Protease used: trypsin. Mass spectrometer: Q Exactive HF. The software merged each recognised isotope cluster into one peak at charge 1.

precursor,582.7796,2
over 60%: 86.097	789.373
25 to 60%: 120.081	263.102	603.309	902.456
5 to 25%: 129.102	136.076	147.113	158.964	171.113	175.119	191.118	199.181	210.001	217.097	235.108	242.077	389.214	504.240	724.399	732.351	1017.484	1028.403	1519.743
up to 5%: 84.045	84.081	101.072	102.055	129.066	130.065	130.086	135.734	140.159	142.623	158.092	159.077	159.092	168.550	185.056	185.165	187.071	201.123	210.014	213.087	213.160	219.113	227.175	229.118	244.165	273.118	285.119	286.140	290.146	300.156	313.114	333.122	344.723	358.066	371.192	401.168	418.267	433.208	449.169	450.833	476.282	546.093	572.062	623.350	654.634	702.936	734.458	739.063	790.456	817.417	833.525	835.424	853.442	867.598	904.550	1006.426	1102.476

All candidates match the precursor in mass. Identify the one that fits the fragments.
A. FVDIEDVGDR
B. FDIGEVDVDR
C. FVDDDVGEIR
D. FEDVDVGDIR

FDIGEVDVDR, choice B.

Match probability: 99%
Fragment ions: y(7) 789.373; Imm-L/I 86.097; Imm-F 120.081; b(2) 263.102; y(8) 902.456; y(5) 603.309; y(1) 175.119; a(2) 235.108; y(3) 389.214; y(4) 504.240; y(9) 1017.484; y(6) 732.351; internal-IG 171.113; internal-DI 229.118; y(2) 290.146; y(2)-17 273.118; internal-DI-28 201.123; internal-GE 187.071; internal-IGE 300.156; Imm-E-18 84.045; Imm-E 102.055; internal-DIG 286.140; internal-GEVD 401.168; b(4) 433.208; y(1)-17 158.092; internal-GE-28 159.077